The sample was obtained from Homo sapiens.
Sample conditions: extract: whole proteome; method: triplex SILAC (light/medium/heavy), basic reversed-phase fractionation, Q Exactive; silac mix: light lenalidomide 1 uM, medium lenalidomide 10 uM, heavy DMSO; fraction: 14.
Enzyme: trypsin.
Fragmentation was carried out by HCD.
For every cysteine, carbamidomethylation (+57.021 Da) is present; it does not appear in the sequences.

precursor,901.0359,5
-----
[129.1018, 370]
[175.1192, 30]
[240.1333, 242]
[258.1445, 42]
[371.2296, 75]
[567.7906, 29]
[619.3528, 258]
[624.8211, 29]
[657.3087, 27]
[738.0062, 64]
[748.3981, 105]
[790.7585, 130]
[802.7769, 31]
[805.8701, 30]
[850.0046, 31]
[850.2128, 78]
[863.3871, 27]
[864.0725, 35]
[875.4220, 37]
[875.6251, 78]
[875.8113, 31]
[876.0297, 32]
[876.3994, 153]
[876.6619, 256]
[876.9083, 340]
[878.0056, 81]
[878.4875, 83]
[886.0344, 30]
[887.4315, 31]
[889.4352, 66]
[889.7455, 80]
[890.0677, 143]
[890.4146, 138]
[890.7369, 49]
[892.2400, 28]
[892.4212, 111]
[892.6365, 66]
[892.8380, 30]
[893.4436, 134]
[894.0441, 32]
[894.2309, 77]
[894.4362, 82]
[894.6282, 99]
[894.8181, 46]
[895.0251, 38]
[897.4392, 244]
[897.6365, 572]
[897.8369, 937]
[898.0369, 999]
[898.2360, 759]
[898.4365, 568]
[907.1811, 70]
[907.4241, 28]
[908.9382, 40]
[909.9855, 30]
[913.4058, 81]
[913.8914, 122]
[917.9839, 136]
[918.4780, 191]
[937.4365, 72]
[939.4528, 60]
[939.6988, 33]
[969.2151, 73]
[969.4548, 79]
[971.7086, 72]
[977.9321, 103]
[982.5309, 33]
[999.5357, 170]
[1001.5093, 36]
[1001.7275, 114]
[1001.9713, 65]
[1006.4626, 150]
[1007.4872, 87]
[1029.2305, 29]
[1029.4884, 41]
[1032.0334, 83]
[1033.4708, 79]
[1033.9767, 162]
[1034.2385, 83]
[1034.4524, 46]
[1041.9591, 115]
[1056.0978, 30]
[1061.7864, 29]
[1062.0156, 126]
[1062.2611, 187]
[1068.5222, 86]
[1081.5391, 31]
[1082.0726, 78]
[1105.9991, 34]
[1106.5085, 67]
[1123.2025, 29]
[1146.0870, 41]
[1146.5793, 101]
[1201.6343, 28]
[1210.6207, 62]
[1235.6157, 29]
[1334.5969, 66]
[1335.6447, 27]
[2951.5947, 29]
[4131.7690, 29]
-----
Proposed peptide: EKLEEKIEPREPNLEPMVEKQESENSCNKEEEPVFTR, probability 90%
Modified residues: only the fixed ones
Elemental formula: C190H306N52O70S2
Matched intensity: 48%
From protein: Protein PRRC2C (PRRC2C, Q9Y520)
Position in protein: 594-630
Taxon: Homo sapiens
Precursor neutral mass: 4500.143 Da
Residues the ladder does not order: E1-K2, E4-E8, P9-E15, P16-M17, V18-E19, S23-C27, K29-E31, P33-T36
Assignments:
898.0369: precursor-NH3^5 2nd isotope
897.8369: precursor-NH3^5 isotope
898.2360: precursor-NH3^5 3rd isotope
897.6365: precursor-NH3^5
619.3528: y5
897.4392: precursor-H2O^5
240.1333: b2-H2O
918.4780: b15++ isotope
999.5357: b8
917.9839: b15++
1041.9591: y17++
748.3981: y6
977.9321: y16++
1146.5793: b19++ isotope
1032.0334: b17++
913.4058: y15++
889.7455: y22+++
371.2296: b3
1106.5085: y18++ isotope
258.1445: b2
1146.0870: b19++
1105.9991: y18++
175.1192: y1
567.7906: y9++
1123.2025: b28+++
624.8211: y10++
1201.6343: b20-NH3++